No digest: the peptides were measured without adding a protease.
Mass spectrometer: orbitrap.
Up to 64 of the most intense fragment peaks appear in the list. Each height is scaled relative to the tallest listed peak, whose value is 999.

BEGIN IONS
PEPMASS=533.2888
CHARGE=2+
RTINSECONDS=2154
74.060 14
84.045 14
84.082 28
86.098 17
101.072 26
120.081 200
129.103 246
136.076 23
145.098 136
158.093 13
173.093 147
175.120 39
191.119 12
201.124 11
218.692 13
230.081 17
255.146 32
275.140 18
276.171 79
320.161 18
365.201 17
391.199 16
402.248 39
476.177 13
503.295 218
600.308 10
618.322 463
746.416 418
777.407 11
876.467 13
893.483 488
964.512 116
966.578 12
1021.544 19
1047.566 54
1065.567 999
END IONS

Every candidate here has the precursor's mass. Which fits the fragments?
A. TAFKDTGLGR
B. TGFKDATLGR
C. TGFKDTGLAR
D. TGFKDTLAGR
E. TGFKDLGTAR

A
b and y ions matched to peaks: 8 for A, 3 for B, 3 for C, 3 for D and 3 for E.

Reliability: near certain
Ion assignments:
| m/z | ion |
|---|---|
| 175.12 | y1 |
| 402.25 | y4 |
| 503.30 | y5 |
| 618.32 | y6 |
| 746.42 | y7 |
| 893.48 | y8 |
| 173.09 | b2 |
| 320.16 | b3 |
| 158.09 | y1-NH3 |
| 600.31 | y6-H2O |
| 365.20 | y7-NH3++ |
| 876.47 | y8-NH3 |
| 74.06 | a1 |
| 145.10 | a2 |
| 1065.57 | prec |
| 276.17 | internal FK |
| 391.20 | internal FKD |
| 84.08 | imm(K-NH3) |
| 86.10 | imm(L/I) |
| 120.08 | imm(F) |